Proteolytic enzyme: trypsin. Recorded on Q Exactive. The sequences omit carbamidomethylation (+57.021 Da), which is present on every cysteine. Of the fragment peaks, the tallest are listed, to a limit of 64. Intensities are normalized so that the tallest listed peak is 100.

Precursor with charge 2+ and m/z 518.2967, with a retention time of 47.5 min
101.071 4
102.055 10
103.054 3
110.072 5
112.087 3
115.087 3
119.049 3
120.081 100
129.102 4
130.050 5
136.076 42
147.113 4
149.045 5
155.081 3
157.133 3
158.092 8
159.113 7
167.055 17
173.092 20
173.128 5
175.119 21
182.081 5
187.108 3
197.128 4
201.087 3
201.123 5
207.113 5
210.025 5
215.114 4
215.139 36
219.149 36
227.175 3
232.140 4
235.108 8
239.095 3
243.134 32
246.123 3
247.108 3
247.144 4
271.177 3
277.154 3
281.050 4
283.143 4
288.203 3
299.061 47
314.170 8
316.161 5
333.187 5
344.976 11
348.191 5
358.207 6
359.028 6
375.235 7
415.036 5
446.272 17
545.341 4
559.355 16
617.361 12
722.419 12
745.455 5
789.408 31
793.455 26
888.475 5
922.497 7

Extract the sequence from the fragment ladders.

Charge 2+ and m/z 518.2967 put the neutral mass of the precursor at 1034.579 Da.

y series, read from the C-terminus, starting from water plus a proton (19.018):
y1 175.119: +156.101 = R
y2 232.140: +57.021 = G
y3 333.187: +101.047 = T
y4 446.272: +113.085 = L/I
y5 559.355: +113.083 = L/I
y6 722.419: +163.064 = Y
y7 793.455: +71.036 = A
y8 922.497: +129.042 = E
Mass difference, last y ion to MH+: 113.09 = L/I

For the b series, read from the N-terminus and start from a proton (1.007):
b2 243.134: +242.127 = a gap, perhaps E + L/I, or K + N
b3 314.170: +71.036 = A

With a calculated mass of 1034.576 Da, LEAYLLTGR is the matched peptide. Telling L from I takes more than these masses.

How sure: 99%
Ions assigned: 102.055 (immonium E), 112.087 (immonium R-NH3), 136.076 (immonium Y), 158.092 (y1-NH3), 175.119 (y1), 215.114 (y2-NH3), 215.139 (a2), 232.140 (y2), 243.134 (b2), 271.177 (y5-H2O^2), 314.170 (b3), 316.161 (y3-NH3), 333.187 (y3), 348.191 (int. AYL), 446.272 (y4), 559.355 (y5), 722.419 (y6), 793.455 (y7), 922.497 (y8)